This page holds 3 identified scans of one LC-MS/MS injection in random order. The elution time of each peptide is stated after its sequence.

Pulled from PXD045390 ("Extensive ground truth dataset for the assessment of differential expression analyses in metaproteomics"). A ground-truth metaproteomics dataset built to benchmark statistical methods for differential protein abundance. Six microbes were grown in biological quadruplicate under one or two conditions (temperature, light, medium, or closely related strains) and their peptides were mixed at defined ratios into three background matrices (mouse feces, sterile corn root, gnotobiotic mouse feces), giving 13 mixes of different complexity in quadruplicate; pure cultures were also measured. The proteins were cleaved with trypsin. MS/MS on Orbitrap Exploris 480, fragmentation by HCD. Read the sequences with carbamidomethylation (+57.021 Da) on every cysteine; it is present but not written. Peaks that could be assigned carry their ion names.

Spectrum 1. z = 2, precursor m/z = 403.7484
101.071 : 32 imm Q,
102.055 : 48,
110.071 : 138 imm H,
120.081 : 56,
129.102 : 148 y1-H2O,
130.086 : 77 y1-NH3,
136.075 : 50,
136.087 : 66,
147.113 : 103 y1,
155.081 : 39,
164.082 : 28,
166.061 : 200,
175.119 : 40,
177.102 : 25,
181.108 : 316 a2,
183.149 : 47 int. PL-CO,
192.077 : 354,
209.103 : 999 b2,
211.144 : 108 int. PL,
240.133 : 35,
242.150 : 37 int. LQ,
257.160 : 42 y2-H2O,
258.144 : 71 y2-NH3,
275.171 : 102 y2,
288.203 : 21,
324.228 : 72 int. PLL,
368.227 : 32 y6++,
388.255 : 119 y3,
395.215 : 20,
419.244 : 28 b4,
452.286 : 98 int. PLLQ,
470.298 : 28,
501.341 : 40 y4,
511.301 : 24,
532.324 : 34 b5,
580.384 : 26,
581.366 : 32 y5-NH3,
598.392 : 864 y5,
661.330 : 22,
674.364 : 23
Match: AHPLLQK, probability 99%
Eluted at 46.0 min

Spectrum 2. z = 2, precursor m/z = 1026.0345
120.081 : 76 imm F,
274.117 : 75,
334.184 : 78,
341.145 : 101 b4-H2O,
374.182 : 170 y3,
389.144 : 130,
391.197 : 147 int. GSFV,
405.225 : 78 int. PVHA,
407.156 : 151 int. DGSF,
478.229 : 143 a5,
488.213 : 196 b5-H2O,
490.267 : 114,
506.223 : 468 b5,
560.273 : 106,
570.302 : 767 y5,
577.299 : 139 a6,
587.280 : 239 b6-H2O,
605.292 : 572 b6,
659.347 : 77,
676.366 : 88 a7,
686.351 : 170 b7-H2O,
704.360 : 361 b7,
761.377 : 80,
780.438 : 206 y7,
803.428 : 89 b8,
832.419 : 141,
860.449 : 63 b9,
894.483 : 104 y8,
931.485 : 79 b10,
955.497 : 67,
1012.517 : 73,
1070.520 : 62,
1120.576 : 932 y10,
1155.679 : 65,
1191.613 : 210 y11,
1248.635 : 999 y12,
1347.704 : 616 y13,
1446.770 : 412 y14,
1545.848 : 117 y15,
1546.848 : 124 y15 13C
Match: VDGSFVVVGAPENPIPVHAF, probability 99%
Eluted at 120.2 min

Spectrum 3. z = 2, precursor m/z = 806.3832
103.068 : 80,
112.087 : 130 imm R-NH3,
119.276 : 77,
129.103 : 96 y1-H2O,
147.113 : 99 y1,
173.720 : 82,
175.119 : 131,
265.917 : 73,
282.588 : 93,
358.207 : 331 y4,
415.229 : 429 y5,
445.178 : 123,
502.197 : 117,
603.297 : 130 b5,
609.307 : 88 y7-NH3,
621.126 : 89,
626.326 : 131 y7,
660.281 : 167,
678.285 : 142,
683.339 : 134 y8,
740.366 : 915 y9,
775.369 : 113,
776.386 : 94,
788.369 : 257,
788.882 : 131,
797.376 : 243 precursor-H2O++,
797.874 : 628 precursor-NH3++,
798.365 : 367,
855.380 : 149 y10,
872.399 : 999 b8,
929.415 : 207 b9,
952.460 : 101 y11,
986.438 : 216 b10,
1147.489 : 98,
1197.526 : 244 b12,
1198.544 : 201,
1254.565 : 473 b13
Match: RFGQNGPN[Deamidated]GGPNGPGGK, probability 99%
Eluted at 38.3 min